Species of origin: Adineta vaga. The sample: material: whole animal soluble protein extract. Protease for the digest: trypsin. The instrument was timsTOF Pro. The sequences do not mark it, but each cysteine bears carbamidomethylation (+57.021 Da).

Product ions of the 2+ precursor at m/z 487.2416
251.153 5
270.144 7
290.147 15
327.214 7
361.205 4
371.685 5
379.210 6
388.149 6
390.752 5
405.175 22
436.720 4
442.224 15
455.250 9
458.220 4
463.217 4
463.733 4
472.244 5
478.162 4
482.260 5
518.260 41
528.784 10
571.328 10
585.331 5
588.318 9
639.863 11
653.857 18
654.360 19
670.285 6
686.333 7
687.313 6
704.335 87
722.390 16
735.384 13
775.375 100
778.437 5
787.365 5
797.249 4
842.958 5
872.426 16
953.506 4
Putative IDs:
1. TPAWIDDR [0.99]
PTMs: none
Molecular formula: C43H64N12O14
Monoisotopic mass: 972.4665 Da
Error: +2.2 ppm
Intensity explained: 58%
Backbone bonds with an ion: 6 of 7
Stretches of unproven order: D7-R8
Fragment annotation: 270.144 = b3, 290.147 = y2, 388.149 = y3-NH3, 405.175 = y3, 436.720 = y7++, 518.260 = y4, 686.333 = y5-H2O, 687.313 = y5-NH3, 704.335 = y5, 775.375 = y6, 872.426 = y7